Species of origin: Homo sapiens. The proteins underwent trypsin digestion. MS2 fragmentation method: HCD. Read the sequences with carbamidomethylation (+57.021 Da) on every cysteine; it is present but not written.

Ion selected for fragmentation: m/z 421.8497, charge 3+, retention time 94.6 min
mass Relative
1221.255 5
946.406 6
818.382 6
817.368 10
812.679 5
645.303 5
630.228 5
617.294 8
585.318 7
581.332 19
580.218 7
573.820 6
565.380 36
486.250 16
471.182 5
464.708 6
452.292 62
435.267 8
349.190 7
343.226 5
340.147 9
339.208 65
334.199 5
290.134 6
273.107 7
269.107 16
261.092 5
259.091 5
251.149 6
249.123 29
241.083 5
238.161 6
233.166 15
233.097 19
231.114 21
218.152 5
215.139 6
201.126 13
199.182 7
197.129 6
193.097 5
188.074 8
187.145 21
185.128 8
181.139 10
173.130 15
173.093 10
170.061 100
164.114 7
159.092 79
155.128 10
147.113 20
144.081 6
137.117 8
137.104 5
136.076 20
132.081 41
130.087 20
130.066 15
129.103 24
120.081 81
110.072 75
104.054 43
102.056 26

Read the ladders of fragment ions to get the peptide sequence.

Precursor record: m/z 421.8497 | charge 3+ | neutral mass 1262.527 Da.

From a start of water plus a proton (19.018), the y ions read from the C-terminal end:
y1 147.113: +128.095 = K
y2 218.152: +71.039 = A
y3 349.190: +131.038 = M
y4 486.250: +137.060 = H
y5 617.294: +131.044 = M
y7 817.368: +200.074 = perhaps A + E (order unknown)
y8 946.406: +129.038 = E
Taking the last y ion from MH+ leaves 317.13 = perhaps M + W (order unknown)

These steps get as far as {317.13}E{200.074}MHMAK, leaving the gaps open.

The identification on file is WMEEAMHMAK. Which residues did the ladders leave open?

317.13: WM, 317.120 by calculation
200.074: EA, 200.080 by calculation
Peptide mass: 1262.525 Da (calculated).

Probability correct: 99%
What each peak is:
147.113: y1 +K
218.152: y2 +A
349.190: y3 +M
486.250: y4 +H
617.294: y5 +M
817.368: y7 +EA
946.406: y8 +E
129.103: y1-H2O
130.087: y1-NH3
201.126: y2-NH3
464.708: y8-H2O++
290.134: a2
471.182: int. AMHM
102.056: imm(E)
104.054: imm(M)
110.072: imm(H)
159.092: imm(W)